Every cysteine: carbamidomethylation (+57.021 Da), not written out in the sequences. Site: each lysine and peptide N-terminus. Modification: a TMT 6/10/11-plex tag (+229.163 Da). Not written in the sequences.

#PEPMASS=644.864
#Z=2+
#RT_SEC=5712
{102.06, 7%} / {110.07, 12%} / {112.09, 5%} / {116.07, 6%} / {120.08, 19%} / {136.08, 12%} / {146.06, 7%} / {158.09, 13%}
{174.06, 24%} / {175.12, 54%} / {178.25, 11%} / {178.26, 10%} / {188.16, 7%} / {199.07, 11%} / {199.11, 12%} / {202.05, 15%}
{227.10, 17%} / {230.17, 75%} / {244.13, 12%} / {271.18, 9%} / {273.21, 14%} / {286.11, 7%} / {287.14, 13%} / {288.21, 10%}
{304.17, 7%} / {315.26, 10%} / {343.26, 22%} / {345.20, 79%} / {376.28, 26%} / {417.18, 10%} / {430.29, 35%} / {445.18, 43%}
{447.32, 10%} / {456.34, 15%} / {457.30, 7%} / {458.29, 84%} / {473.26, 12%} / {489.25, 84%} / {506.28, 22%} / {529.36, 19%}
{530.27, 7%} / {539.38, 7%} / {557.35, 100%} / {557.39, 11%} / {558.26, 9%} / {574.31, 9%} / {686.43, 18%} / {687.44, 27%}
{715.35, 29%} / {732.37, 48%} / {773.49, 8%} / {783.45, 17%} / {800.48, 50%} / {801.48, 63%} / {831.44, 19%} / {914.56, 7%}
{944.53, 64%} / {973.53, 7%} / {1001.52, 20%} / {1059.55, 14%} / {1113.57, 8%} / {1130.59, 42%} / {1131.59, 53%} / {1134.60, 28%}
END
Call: DIVPEW[Dioxidation]LR - very likely
Molecular formula: C56[13C]4H94N13[15N]O17
Explained intensity: 58%
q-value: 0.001
Species: Desulfitobacterium hafniense
Measured neutral mass: 1287.713 Da
Order taken from the database: P4-E5
Annotated peaks: imm E at 102.06 | imm R-NH3 at 112.09 | y1-NH3 at 158.09 | y1 at 175.12 | int. PE-CO at 199.11 | int. PE at 227.10 | cleaved tag at 230.17 | y2-NH3 at 271.18 | y2 at 288.21 | b1 at 345.20 | a2 at 430.29 | int. PEW[Dioxidation] at 445.18 | b2 at 458.29 | y3-NH3 at 489.25 | y3 at 506.28 | a3 at 529.36 | b3 at 557.35 | int. PEW[Dioxidation]L at 558.26 | y5-NH3 at 715.35 | y5 at 732.37 | b5 at 783.45 | y6 at 831.44 | y7 at 944.53 | a6 at 973.53 | b6 at 1001.52

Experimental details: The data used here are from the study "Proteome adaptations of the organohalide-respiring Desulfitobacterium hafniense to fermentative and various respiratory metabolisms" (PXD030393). The analysed material came from Desulfitobacterium hafniense DCB-2. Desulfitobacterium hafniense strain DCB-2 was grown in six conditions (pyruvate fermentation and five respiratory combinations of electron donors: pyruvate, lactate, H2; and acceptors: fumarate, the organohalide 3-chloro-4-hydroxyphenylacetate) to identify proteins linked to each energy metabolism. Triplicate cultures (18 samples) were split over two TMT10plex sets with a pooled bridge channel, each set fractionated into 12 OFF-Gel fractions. Conditions of this sample: strain: DCB-2; material: cells; extract: OFF-Gel peptide fraction; fraction: 01. Protease for the digest: trypsin. Spectra were acquired by HCD fragmentation; the instrument was Orbitrap Fusion Lumos.